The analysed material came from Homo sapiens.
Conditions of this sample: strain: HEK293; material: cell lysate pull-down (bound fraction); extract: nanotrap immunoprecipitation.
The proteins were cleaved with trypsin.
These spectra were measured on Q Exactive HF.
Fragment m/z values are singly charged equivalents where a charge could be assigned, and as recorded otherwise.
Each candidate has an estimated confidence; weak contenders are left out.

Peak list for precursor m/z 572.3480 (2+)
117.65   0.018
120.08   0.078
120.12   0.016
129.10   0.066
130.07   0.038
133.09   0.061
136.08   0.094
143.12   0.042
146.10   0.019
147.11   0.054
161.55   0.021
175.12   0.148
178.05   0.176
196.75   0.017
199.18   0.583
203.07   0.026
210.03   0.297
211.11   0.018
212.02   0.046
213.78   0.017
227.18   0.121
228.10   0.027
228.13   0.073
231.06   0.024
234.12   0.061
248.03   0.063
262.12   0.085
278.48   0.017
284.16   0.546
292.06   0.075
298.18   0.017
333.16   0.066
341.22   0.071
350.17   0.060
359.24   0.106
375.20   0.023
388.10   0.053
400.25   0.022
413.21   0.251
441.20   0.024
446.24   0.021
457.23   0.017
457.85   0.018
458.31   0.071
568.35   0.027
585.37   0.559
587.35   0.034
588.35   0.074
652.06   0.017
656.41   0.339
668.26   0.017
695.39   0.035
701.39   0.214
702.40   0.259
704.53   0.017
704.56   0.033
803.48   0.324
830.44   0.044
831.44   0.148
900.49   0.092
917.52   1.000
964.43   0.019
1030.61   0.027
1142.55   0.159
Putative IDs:
1. IINFAPSLLR (confidence 0.99)
Precursor error: +0.2 ppm; Explained intensity: 52%; Backbone bonds with an ion: 6 of 9; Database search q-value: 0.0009; Protein match: Importin-8 (IPO8, O15397); Observed mass: 1142.681 Da
What each peak is:
ion	m/z
y1	175.12
y5	585.37
y6	656.41
y7	803.48
y8	917.52
y9	1030.61
b2	227.18
b3	341.22
y5-17	568.35
y8-17	900.49
a2	199.18
int IN	228.13
int NF-28	234.12
int NF	262.12
int PSL	298.18
int NFA	333.16
int INF	375.20
int INFA	446.24
immonium F	120.08